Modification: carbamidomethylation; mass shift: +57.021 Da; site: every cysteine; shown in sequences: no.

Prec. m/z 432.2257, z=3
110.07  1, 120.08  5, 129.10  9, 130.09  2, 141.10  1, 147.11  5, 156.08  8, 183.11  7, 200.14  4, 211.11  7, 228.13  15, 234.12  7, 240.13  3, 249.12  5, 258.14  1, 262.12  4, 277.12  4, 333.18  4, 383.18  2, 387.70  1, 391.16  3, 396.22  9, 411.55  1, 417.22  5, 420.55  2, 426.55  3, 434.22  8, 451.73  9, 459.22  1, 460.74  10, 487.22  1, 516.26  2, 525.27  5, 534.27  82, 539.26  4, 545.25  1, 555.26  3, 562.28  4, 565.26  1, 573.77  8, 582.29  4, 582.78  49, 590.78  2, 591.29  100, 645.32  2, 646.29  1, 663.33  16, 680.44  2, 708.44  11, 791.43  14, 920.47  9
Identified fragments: {"147.11": "y1", "333.18": "y3", "434.22": "y4", "562.28": "y5", "663.33": "y6", "791.43": "y7", "396.22": "y7++", "920.47": "y8", "460.74": "y8++", "534.27": "y9++", "591.29": "y10++", "228.13": "b2", "129.10": "y1-H2O", "130.09": "y1-NH3", "258.14": "y2-H2O", "545.25": "y5-NH3", "645.32": "y6-H2O", "387.70": "y7-NH3++", "451.73": "y8-H2O++", "525.27": "y9-H2O++", "582.29": "y10-H2O++", "582.78": "y10-NH3++", "211.11": "b2-NH3", "487.22": "b4-NH3", "200.14": "a2", "426.55": "p-NH3+++", "234.12": "int. NF-CO", "249.12": "int. FE-CO", "262.12": "int. NF", "277.12": "int. FE", "391.16": "int. NFE", "120.08": "F immonium"}
Candidates:
1. INFEKTQTGEK | 0.99
Modifications: none; Molecular formula: C56H91N15O20; Calculated mass: 1293.6565 Da; Precursor error: -0.9 ppm; Stretches of unproven order: G9-E10

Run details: Fragmentation = HCD. The sample consists of synthetic peptides.